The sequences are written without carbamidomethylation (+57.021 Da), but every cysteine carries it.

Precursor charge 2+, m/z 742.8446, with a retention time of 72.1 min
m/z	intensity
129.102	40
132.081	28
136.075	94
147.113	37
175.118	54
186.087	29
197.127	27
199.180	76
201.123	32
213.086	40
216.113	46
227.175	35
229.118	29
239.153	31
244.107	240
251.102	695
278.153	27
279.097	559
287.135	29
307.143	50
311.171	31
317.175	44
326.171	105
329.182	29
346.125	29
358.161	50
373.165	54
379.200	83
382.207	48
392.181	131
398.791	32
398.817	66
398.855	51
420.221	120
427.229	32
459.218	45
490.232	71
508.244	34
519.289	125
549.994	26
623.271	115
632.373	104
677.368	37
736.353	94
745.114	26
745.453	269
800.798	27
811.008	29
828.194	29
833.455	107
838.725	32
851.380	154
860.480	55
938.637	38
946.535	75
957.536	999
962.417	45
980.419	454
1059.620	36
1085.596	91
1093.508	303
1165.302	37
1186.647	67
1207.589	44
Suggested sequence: DYLLEDIDETMK (firm, 99%)
Chemical formula: C64H101N13O25S; Precursor mass error: -0.4 ppm; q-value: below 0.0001; Precursor neutral mass: 1483.675 Da; Residues whose order the peaks leave open: D1-Y2
Annotated peaks:
129.102	40	y1-18
132.081	28	?
136.075	94	Imm-Y
147.113	37	y1
175.118	54	?
186.087	29	?
197.127	27	?
199.180	76	internal LL-28
201.123	32	internal DI-28
213.086	40	?
216.113	46	?
227.175	35	internal LL
229.118	29	internal DI
239.153	31	?
244.107	240	?
251.102	695	a2
278.153	27	y2
279.097	559	b2
287.135	29	?
307.143	50	?
311.171	31	?
317.175	44	?
326.171	105	?
329.182	29	?
346.125	29	internal DET
358.161	50	internal LED
373.165	54	?
379.200	83	y3
382.207	48	?
392.181	131	b3
398.791	32	?
398.817	66	?
398.855	51	?
420.221	120	?
427.229	32	?
459.218	45	?
490.232	71	y4-18
508.244	34	y4
519.289	125	?
549.994	26	?
623.271	115	y5
632.373	104	?
677.368	37	?
736.353	94	y6
745.114	26	?
745.453	269	?
800.798	27	?
811.008	29	?
828.194	29	?
833.455	107	?
838.725	32	?
851.380	154	y7
860.480	55	?
938.637	38	?
946.535	75	?
957.536	999	?
962.417	45	y8-18
980.419	454	y8
1059.620	36	?
1085.596	91	?
1093.508	303	y9
1165.302	37	?
1186.647	67	?
1207.589	44	?
Likely also present: GWVTQIATNATQPDLLVSASR, 3+, precursor 743.39. Ions: y1 175.118, b2 244.107, y4 420.221, y5 519.289, y6 632.373, y7 745.453, y8 860.480, y9 957.536, y10 1085.596, y11 1186.647

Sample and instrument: Taxonomy: Schistosoma mansoni. Experimental condition: material: esophageal fragment of adult worm; time: adult, 45 days after mouse infection. The peptides come from proteins digested with trypsin. Run on Q Exactive HF.